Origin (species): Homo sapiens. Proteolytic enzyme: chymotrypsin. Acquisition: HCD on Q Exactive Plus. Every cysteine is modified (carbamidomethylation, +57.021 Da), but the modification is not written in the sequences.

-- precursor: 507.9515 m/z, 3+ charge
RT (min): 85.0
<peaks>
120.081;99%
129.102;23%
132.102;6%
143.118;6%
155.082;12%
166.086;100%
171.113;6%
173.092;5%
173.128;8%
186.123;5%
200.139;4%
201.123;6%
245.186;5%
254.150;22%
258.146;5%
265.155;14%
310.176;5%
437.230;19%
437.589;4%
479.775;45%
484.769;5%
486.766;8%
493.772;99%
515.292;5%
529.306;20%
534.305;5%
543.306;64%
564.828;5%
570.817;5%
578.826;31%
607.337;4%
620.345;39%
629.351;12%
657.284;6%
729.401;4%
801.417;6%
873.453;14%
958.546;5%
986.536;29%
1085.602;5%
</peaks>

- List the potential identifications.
  GKGGRSSVSGIVATVF (confident, 99%)

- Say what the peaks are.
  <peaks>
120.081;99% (F immonium)
129.102;23% (?)
132.102;6% (?)
143.118;6% (int GI-CO)
155.082;12% (int AT-H2O)
166.086;100% (y(1)+)
171.113;6% (int GI)
173.092;5% (int AT)
173.128;8% (int TV-CO)
186.123;5% (b(2)+)
200.139;4% (?)
201.123;6% (int TV)
245.186;5% (?)
254.150;22% (?)
258.146;5% (int SGI)
265.155;14% (y(2)+)
310.176;5% (?)
437.230;19% (b(10)++)
437.589;4% (?)
479.775;45% (?)
484.769;5% (b(11)-H2O++)
486.766;8% (?)
493.772;99% (b(11)++)
515.292;5% (?)
529.306;20% (?)
534.305;5% (b(12)-H2O++)
543.306;64% (?)
564.828;5% (?)
570.817;5% (?)
578.826;31% (b(13)++)
607.337;4% (?)
620.345;39% (b(14)-H2O++)
629.351;12% (b(14)++)
657.284;6% (?)
729.401;4% (b(8)+)
801.417;6% (?)
873.453;14% (b(10)+)
958.546;5% (a(11)+)
986.536;29% (b(11)+)
1085.602;5% (b(12)+)
</peaks>

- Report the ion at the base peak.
  m/z 166.086 is identified as y(1)+, representing the last residue (F), charge 1+.